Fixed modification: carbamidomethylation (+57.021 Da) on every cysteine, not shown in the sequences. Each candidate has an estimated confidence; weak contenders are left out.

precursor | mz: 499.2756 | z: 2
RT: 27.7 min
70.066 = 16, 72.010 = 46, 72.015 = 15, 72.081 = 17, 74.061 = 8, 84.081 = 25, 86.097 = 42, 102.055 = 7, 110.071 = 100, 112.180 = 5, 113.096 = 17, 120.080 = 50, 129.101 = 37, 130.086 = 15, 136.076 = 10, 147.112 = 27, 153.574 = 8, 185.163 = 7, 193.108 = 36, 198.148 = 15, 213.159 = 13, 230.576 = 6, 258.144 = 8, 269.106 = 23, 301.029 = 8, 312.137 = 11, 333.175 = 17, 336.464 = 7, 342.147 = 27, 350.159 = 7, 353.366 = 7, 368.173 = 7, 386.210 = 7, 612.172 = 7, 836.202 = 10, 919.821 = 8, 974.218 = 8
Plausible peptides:
1. HMVIALGEK, 0.95
Elemental formula: C44H76N12O12S; Error: -6.0 ppm; Explained intensity: 49%; Bond coverage: 4 of 8; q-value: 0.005; From protein: Ribose-5-phosphate isomerase A (rpiA, A0A0K2G6W0); Protein positions: 38-46; Neutral mass: 996.537 Da; Residues whose order the peaks leave open: H1-M2, I4-L6, G7-E8
Annotation: 72.081 [immonium V] | 84.081 [immonium K-NH3] | 86.097 [immonium L/I] | 102.055 [immonium E] | 110.071 [immonium H] | 129.101 [y1-H2O] | 130.086 [y1-NH3] | 147.112 [y1] | 258.144 [y2-H2O] | 269.106 [b2] | 333.175 [y3] | 350.159 [b3-H2O] | 368.173 [b3]

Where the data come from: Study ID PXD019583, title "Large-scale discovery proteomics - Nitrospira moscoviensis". Derived from Nitrospira moscoviensis. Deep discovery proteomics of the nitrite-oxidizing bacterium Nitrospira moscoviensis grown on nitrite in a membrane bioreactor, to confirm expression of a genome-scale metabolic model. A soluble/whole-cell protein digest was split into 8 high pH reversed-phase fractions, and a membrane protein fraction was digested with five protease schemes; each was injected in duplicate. Protease for the digest: trypsin. Data acquired on Q Exactive.